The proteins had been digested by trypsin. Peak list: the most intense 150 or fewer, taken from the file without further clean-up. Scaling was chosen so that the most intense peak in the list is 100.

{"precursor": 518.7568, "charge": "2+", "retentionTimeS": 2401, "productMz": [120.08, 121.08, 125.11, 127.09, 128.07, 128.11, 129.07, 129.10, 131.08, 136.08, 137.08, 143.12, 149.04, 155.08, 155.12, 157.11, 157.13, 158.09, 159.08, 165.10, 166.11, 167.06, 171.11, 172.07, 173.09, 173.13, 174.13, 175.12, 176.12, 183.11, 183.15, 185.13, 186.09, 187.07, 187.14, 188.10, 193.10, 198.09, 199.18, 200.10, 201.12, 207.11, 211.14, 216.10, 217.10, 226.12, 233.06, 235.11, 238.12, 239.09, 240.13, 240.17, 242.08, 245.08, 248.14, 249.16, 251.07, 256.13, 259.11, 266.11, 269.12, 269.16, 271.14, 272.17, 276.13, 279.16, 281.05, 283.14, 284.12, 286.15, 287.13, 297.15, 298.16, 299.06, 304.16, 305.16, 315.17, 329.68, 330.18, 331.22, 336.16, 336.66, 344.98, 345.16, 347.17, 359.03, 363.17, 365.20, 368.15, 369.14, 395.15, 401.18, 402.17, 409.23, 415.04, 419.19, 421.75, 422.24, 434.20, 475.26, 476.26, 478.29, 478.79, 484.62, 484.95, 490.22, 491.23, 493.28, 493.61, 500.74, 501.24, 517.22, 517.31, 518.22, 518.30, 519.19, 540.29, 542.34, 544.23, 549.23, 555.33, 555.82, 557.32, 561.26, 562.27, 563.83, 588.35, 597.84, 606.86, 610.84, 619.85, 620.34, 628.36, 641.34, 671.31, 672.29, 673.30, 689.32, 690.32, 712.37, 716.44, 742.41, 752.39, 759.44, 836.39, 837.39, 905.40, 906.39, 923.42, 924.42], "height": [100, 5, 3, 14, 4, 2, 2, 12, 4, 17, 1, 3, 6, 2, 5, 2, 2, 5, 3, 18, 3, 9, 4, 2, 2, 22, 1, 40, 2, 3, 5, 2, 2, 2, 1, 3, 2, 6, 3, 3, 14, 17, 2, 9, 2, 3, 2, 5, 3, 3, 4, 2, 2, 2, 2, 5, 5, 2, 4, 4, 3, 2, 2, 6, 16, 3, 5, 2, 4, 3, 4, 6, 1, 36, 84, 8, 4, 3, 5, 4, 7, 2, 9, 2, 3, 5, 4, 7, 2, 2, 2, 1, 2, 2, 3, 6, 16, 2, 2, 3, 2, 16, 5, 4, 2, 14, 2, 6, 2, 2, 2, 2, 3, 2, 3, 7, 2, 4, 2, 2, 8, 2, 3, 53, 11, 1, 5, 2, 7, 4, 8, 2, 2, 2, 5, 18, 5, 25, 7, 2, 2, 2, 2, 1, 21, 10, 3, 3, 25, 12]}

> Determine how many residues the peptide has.
A total of 9 residues.

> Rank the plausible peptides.
  LSFQAADER | 0.99

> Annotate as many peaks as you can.
Imm-F (120.08); Imm-F+i (121.08); y1-H2O (157.11); y1-NH3 (158.09); int. AD-CO (159.08); a2 (173.13); a2+i (174.13); y1 (175.12); y1+i (176.12); b2-H2O (183.11); int. AD (187.07); int. QA (200.10); b2 (201.12); int. SF-CO (207.11); int. SF (235.11); int. DE (245.08); int. FQ-CO (248.14); int. QAA (271.14); int. FQ (276.13); y2-H2O (286.15); y2-NH3 (287.13); y2 (304.16); y2+i (305.16); b3-H2O (330.18); y6-H2O²⁺ (336.16); y6-H2O²⁺+i (336.66); int. SFQ-H2O (345.16); int. FQA (347.17); int. SFQ (363.17); y3-H2O (401.18); y3-NH3 (402.17); y3 (419.19); int. SFQA (434.20); y4 (490.22); y4+i (491.23); y5-NH3 (544.23); y5 (561.26); y5+i (562.27); y6-H2O (671.31); y6-NH3 (672.29); y6-NH3+i (673.30); y6 (689.32); y6+i (690.32); y7 (836.39); y7+i (837.39); y8-H2O (905.40); y8-NH3 (906.39); y8 (923.42); y8+i (924.42)

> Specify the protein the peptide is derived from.
Myosin-VIIa (PTSG_01118, F2U0V3, Salpingoeca rosetta), residues 246 to 254.

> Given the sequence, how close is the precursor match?
The m/z should be 518.7565 in theory, so the error is +0.5 ppm.